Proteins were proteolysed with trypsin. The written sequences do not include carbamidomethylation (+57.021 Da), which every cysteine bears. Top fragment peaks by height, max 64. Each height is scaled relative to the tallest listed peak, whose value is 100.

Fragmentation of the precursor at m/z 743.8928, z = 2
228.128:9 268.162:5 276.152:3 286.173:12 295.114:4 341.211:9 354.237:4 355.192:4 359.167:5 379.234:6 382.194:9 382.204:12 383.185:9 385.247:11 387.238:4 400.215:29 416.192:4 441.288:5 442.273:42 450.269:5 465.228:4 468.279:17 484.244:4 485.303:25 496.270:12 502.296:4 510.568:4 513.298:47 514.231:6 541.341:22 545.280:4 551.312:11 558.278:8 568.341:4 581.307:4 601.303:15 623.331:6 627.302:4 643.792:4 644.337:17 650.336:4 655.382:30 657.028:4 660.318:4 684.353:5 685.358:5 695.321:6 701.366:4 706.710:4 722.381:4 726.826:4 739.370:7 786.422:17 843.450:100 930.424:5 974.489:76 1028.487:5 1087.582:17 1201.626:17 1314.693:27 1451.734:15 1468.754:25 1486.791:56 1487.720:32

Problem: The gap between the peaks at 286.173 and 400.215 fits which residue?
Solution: Spacing 114.042 -> asparagine (N), residue mass 114.043.

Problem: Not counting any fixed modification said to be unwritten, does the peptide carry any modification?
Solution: No modifications to list.

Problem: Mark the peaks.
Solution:
268.16	b3-H2O
286.17	b3
382.20	b4-H2O
383.19	b4-NH3
385.25	y3
400.22	b4
416.19	internal-NLMG
442.27	y4
485.30	a5
496.27	b5-NH3
513.30	b5
541.34	y5
601.30	y11²⁺
644.34	b6
655.38	y6
701.37	b7
786.42	y7
843.45	y8
974.49	y9
1028.49	b10-NH3
1314.69	y12

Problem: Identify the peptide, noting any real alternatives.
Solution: TALNLMGMNVGPLR
Assignment confidence: very high, 99%

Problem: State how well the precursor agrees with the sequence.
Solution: The deviation from the calculated m/z of 743.8971 is -5.7 ppm.

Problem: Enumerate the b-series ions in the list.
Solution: b3, b4, b5, b6 and b7.

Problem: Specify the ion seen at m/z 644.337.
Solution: What appears at m/z 644.337 is b6, namely the first 6 residues (TALNLM), charge 1+.